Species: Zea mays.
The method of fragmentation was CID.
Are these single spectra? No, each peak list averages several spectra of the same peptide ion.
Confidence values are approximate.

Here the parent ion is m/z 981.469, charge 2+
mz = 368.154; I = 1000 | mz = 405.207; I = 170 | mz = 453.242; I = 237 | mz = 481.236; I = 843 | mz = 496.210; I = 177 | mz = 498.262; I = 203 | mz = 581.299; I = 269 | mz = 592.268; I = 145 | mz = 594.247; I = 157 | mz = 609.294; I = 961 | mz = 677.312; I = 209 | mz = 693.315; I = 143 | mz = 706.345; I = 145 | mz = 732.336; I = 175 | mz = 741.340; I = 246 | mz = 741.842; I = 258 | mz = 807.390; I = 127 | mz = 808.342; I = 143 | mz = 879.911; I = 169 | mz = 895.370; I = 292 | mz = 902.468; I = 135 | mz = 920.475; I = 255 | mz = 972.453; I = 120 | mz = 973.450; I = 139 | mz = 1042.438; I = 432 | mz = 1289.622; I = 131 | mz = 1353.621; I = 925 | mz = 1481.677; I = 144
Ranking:
  GFYIQPTIFSDVQDGM[+15.9949]K	0.99
Formula: C89H132N20O28S | Calculated monoisotopic mass: 1960.9241 Da | Order not fixed by the main ion series: G1-Y3, Q13-K17
Peak labels: b3 = 368.154, internal-YIQ = 405.207, a4 = 453.242, b4 = 481.236, a5 = 581.299, b5-NH3 = 592.268, y5 = 594.247, b5 = 609.294, y12++ = 677.312, y6 = 693.315, b6 = 706.345, y13-H2O++ = 732.336, y13++ = 741.340, y13++ 13C = 741.842, b7 = 807.390, y7 = 808.342, y8 = 895.370, b8-H2O = 902.468, b8 = 920.475, p-H2O++ = 972.453, y9 = 1042.438, y12-CH4SO = 1289.622, y12 = 1353.621, y13 = 1481.677